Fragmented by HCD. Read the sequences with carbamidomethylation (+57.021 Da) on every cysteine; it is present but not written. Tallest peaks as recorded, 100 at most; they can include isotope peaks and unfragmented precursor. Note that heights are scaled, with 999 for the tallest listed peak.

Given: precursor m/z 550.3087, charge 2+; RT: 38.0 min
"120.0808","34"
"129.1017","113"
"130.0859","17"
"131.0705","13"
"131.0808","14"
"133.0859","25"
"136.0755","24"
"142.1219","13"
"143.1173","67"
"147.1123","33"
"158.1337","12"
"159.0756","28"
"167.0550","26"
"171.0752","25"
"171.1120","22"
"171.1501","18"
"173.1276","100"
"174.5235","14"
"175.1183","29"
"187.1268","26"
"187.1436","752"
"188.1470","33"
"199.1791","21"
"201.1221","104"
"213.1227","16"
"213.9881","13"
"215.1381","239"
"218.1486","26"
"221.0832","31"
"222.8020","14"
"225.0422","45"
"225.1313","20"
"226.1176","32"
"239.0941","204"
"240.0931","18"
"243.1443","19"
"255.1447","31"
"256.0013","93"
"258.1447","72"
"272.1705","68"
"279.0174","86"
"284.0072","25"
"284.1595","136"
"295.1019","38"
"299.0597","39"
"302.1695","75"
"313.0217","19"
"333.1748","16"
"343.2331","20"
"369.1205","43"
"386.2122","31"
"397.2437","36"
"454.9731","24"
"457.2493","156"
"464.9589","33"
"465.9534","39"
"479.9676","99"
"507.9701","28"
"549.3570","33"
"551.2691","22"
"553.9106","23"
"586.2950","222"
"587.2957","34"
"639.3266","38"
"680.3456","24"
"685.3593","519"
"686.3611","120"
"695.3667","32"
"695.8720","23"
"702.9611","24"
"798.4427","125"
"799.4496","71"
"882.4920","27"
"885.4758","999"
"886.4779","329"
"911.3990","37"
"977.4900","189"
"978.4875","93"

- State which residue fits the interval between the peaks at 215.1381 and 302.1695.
  The distance between the peaks is 87.0314, which fits the residue mass of serine (S), 87.0320.

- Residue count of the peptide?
  Its length is 10 residues.

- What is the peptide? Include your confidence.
  TISIVEANPR, probability 99%

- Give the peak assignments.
  y8 885.4758
a2 187.1436
y6 685.3593
y8 isotope 886.4779
b2 215.1381
y5 586.2950
y4 457.2493
b3-18 284.1595
y7 798.4427
y6 isotope 686.3611
IS internal 201.1221
IS-28 internal 173.1276
b3 302.1695
y7 isotope 799.4496
y2 272.1705
b4-18 397.2437
y5 isotope 587.2957
a2 isotope 188.1470
y2-17 255.1447
y3 386.2122
y1 175.1183

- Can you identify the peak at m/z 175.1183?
  Identity of m/z 175.1183: y1 - the last residue (R), charge 1+.

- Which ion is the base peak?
  The m/z 885.4758 peak is y8, meaning the last 8 residues (SIVEANPR), charge 1+.

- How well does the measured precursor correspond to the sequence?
  Compared with the calculated m/z (550.3089), the error amounts to -0.4 ppm.